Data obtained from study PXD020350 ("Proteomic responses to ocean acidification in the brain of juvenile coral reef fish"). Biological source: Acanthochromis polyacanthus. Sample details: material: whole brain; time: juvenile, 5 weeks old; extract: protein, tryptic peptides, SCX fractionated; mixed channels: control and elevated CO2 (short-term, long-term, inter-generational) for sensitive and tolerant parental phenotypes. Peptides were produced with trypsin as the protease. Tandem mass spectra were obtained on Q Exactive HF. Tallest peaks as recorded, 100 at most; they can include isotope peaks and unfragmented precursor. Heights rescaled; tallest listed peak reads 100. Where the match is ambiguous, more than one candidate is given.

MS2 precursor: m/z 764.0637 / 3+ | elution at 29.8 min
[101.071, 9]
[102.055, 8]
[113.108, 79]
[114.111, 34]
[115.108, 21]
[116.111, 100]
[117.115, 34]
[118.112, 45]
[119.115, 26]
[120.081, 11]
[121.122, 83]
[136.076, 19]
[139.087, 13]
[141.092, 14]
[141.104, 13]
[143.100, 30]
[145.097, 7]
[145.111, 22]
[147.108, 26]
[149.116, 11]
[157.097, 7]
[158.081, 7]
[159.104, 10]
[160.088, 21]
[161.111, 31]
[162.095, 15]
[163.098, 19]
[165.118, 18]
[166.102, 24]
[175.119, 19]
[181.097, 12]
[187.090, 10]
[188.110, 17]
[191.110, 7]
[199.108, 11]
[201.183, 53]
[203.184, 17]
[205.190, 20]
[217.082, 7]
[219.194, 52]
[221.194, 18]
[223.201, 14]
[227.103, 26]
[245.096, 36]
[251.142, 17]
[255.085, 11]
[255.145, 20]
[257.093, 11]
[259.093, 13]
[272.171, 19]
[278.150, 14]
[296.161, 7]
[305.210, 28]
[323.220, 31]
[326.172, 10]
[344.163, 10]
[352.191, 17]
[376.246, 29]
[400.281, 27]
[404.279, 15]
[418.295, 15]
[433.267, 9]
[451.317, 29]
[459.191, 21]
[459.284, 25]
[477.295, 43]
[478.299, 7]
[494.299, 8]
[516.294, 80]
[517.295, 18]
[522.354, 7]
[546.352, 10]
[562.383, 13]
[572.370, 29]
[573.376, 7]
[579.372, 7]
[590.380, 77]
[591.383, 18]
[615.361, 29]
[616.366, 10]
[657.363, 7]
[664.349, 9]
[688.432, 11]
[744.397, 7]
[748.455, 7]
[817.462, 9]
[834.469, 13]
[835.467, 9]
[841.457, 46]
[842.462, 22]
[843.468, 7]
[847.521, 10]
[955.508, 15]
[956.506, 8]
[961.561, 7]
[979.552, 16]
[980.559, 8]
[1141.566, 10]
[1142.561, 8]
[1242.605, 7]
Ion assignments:
immonium E	102.055
tag reporter	113.108
tag reporter	114.111
tag reporter	115.108
tag reporter	116.111
tag reporter	117.115
tag reporter	118.112
tag reporter	119.115
tag reporter	121.122
y1	175.119
y2-NH3	255.145
y2	272.171
intact tag	305.210
internal PEV	326.172
internal PM(ox)V	344.163
b1	376.246
internal PM(ox)VD	459.191
b2-H2O	459.284
b2	477.295
b2 M+1	478.299
y4	516.294
y4 M+1	517.295
a3	562.383
b3-H2O	572.370
b3-H2O M+1	573.376
b3	590.380
b3 M+1	591.383
y5	615.361
y5 M+1	616.366
y6	744.397
b5	834.469
b5 M+1	835.467
y7	841.457
y7 M+1	842.462
y7 M+2	843.468
y8	955.508
y8 M+1	956.506
y10	1141.566
y10 M+1	1142.561
y11	1242.605
Leading candidate: (itraq8)-ATIPM(ox)VDTGENPEVPFPR
ID confidence: 99%
Theoretical neutral mass: 2289.1618 Da
Share of listed intensity explained: 53%
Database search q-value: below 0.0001
Species: Acanthochromis polyacanthus
Residues the ladder does not order: P4-M5, V6-D7, G9-E10, P15-F16